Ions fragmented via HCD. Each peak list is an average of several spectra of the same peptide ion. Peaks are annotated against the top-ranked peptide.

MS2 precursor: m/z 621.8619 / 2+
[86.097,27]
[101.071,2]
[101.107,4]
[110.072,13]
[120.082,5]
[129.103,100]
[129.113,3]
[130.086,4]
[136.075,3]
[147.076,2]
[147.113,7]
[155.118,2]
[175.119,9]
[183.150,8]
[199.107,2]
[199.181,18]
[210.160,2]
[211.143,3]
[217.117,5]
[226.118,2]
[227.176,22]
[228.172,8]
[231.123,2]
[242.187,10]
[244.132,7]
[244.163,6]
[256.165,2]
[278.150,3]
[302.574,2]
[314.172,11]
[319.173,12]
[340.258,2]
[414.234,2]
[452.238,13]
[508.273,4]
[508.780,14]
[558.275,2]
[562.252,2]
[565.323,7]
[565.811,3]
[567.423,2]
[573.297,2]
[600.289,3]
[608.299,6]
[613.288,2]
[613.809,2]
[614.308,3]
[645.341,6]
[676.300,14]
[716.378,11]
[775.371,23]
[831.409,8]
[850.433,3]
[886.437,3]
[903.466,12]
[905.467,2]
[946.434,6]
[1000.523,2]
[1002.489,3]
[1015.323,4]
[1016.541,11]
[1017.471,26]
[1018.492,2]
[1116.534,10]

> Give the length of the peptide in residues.
The peptide has 11 residues.

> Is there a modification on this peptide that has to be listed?
The answer is no.

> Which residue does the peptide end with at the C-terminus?
Arginine, R.

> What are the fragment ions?
| m/z | ion |
|---|---|
| 175.119 | y1 |
| 319.173 | y3 |
| 562.252 | y5 |
| 676.300 | y6 |
| 775.371 | y7 |
| 903.466 | y8 |
| 452.238 | y8++ |
| 1016.541 | y9 |
| 508.780 | y9++ |
| 565.323 | y10++ |
| 227.176 | b2 |
| 340.258 | b3 |
| 567.423 | b5 |
| 886.437 | y8-NH3 |
| 199.181 | a2 |
| 86.097 | immonium L/I |
| 101.071 | immonium Q |
| 101.107 | immonium K |
| 129.113 | immonium R |

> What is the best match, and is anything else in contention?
{"ILLKVNQDGSR": "99%"}